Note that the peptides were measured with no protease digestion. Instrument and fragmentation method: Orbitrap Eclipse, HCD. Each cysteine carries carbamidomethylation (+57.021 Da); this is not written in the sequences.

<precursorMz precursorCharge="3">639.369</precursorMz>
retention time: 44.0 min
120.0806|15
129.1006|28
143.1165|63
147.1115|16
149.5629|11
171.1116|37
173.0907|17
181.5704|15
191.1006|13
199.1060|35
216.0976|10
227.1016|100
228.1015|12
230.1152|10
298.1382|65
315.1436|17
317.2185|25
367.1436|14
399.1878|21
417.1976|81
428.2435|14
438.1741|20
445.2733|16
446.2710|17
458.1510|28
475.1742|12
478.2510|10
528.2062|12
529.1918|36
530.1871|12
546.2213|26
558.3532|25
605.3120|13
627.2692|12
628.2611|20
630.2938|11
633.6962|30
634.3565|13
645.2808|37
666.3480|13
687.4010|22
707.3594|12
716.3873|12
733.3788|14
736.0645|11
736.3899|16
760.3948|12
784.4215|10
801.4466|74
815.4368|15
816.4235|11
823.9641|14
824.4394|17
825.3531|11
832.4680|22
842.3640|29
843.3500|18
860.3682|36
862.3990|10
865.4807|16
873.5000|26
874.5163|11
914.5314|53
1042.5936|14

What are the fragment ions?
immonium F = 120.0806 | y1-H2O = 129.1006 | a2 = 143.1165 | y1 = 147.1115 | b2 = 171.1116 | y3 = 317.2185 | y4-NH3 = 428.2435 | y4 = 445.2733 | y5 = 558.3532 | precursor-NH3+++ = 633.6962 | y6 = 687.4010 | y7-NH3 = 784.4215 | y7 = 801.4466 | y15-NH3++ = 815.4368 | y15++ = 823.9641 | y16++ = 873.5000 | b9 = 874.5163 | y8 = 914.5314 | y9 = 1042.5936

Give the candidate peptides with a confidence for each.
AVVKKGGSFQLNELQGLK
Est. probability: 0.99
Next best: nothing close
Probable co-eluting peptide: QWCAVSQPEAT, 2+, precursor 638.78. Ions: y2 = 191.1006 | b2 = 315.1436 | y4 = 417.1976 | b3 = 475.1742 | b5 = 645.2808 | b7 = 860.3682